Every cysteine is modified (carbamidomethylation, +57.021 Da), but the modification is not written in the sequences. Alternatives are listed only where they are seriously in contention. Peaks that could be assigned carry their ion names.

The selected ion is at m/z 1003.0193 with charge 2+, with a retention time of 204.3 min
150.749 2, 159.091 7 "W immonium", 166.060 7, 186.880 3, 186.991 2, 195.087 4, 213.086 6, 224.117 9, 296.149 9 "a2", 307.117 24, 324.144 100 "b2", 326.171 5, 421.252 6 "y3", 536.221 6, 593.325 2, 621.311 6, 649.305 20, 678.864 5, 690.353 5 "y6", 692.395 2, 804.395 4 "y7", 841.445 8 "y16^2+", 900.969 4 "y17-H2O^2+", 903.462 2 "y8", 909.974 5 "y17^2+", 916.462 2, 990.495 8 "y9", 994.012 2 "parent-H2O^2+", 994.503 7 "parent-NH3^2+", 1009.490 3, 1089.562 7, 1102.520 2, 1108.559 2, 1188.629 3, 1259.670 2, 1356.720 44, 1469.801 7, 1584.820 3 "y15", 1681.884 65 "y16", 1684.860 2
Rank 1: WHPE[Methyl]IPAVASVNPGDVFR (25%); else WHPE[Methyl]IPAAVSVNPGDVFR (10%)
The peaks leave doubt about the order of one residue pair.
Neutral mass: 2004.024 Da

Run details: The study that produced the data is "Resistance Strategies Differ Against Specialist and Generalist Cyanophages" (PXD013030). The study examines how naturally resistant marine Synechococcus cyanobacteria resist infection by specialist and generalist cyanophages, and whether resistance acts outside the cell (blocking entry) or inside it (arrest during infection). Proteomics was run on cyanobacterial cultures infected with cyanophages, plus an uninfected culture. Peptides were generated by digestion with trypsin. Measured on Q Exactive (HCD).